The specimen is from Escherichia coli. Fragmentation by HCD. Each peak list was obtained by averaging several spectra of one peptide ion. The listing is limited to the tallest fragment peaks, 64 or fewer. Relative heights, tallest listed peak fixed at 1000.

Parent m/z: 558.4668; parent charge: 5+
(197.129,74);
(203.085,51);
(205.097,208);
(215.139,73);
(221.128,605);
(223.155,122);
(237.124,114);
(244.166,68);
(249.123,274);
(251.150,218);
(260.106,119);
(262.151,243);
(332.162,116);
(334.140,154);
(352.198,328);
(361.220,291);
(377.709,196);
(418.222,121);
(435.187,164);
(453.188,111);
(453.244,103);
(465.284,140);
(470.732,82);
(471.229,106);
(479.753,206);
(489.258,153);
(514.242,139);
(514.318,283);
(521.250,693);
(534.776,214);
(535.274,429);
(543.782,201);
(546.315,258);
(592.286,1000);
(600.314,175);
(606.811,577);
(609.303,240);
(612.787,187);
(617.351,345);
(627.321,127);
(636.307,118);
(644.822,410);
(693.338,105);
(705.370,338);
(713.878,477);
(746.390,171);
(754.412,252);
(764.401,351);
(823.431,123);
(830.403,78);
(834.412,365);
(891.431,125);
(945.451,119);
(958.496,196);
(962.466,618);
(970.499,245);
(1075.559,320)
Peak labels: 535.274 (y9-NH3++), 644.822 (y11++), 617.351 (y5), 546.315 (y4), 754.412 (y6), 609.303 (y10++), 205.097 (b2), 479.753 (y8++), 543.782 (y9++), 377.709 (y6++), 958.496 (y8), 612.787 (b10++), 435.187 (b4), 334.140 (b3), 514.242 (NREN internal), 636.307 (y11-NH3++)
Best hit: FGETYINRENFEAMQGFHAGWRK, 99%
PTMs: none | Share of listed intensity explained: 27% | Bonds covered: 11 of 22 | Taxon: Escherichia coli